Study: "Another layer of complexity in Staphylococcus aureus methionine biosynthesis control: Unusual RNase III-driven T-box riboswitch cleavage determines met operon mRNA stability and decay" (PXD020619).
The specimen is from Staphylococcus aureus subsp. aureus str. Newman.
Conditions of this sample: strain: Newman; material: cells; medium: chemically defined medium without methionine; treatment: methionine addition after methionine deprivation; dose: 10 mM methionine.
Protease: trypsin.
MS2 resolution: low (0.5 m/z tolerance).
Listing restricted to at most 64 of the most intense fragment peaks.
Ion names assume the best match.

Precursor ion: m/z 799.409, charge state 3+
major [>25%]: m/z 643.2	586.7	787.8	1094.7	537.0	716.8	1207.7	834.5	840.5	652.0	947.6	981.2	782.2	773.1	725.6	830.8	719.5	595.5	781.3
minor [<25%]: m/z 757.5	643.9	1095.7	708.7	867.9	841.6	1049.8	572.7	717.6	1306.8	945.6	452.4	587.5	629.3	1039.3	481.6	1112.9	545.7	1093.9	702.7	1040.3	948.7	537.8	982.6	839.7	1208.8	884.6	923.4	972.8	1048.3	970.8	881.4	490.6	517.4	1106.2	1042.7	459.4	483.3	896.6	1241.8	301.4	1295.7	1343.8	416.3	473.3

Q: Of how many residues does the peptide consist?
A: Length: 20 residues.

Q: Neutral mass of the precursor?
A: Neutral mass = 3 × (m/z − 1.00728) = 2395.205 Da.

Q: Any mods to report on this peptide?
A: Yes. To be listed: a heavy SILAC label on K20.

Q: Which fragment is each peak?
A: 416.3 -> y3; 517.4 -> y4; 595.5 -> b10++ or y10-H2O++; 652.0 -> b11++; 719.5 -> y6; 725.6 -> b12++; 773.1 -> b13-H2O++; 782.2 -> b13++; 834.5 -> y7; 839.7 -> b14++; 867.9 -> y14++; 945.6 -> b8-NH3; 947.6 -> y8; 948.7 -> y8 M+1; 981.2 -> y16++; 1039.3 -> b18-H2O++; 1048.3 -> b18++; 1049.8 -> y17++; 1094.7 -> y9; 1095.7 -> y9 M+1; 1106.2 -> y18++; 1112.9 -> b19-H2O++; 1207.7 -> y10; 1208.8 -> y10 M+1; 1306.8 -> y11

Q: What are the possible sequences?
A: QGIHPEYHQVIFLDTTTNFK[+8.0142]
How sure: high, 99%

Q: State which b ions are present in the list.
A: b11, b12, b13, b14 and b18.

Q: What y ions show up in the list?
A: y3, y4, y6, y7, y8, y9, y10, y11, y14, y16, y17 and y18.